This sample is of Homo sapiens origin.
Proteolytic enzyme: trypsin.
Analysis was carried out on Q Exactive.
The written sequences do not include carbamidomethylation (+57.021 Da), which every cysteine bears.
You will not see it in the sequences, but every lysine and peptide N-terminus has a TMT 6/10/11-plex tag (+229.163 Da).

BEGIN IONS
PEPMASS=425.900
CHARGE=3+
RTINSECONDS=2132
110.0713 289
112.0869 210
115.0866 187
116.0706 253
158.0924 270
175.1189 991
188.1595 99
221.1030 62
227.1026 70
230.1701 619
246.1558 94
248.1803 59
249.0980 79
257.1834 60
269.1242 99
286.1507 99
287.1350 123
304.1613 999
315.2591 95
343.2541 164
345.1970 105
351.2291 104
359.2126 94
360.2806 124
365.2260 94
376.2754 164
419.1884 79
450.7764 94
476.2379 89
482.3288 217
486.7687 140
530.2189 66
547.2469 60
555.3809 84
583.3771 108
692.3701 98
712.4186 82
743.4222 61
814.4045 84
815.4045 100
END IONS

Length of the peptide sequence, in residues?
8 residues in total.

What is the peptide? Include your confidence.
- LRTEQN[Deamidated]ER, high

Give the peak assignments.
[(175.12, "y1"), (304.16, "y2"), (419.19, "y3"), (547.25, "y4"), (343.25, "b1"), (365.23, "b4^2"), (486.77, "b6^2"), (158.09, "y1-NH3"), (286.15, "y2-H2O"), (287.14, "y2-NH3"), (530.22, "y4-NH3"), (482.33, "b2-NH3"), (583.38, "b3-NH3"), (712.42, "b4-NH3"), (315.26, "a1"), (112.09, "immonium R-NH3"), (230.17, "whole tag")]

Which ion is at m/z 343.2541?
m/z 343.2541 is labelled b1, which refers to the first residue (L), charge 1+.